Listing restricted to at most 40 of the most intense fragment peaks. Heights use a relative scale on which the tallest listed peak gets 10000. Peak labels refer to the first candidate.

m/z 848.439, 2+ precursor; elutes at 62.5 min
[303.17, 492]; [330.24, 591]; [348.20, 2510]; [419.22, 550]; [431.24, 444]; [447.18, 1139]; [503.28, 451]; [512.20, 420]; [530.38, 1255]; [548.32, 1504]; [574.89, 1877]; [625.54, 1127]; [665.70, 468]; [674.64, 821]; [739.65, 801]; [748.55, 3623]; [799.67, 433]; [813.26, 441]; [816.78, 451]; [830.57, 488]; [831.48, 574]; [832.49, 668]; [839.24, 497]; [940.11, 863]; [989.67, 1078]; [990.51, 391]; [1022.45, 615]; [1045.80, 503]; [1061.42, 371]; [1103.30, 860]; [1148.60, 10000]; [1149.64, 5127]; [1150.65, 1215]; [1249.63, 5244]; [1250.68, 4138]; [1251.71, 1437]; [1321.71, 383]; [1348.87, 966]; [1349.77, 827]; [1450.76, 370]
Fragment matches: 1148.60 [y9], 574.89 [y9(2+)], 1249.63 [y10], 625.54 [y10(2+)], 1348.87 [y11], 748.55 [y12(2+)], 348.20 [b3], 447.18 [b4], 548.32 [b5], 1022.45 [b9], 1321.71 [b11], 1450.76 [b12], 739.65 [y12-18(2+)], 330.24 [b3-18], 530.38 [b5-18], 419.22 [a4], 1149.64 [y9+i], 1250.68 [y10+i], 1349.77 [y11+i]
Leading candidate: SLFVTPM(ox)ETWLEVK (prob. 99%)
Calculated monoisotopic mass: 1694.8589 Da
Share of listed intensity explained: 76%
Cleavages seen: 7 of 13
Order not shown by the fragments: S1-L2, P6-T9, W10-L11, V13-K14

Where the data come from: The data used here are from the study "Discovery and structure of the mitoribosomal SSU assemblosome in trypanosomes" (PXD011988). The sample was obtained from Trypanosoma brucei brucei TREU927. The proteins had been digested by trypsin. The data come from LTQ Orbitrap Elite. Fragment tolerance: 0.5 m/z.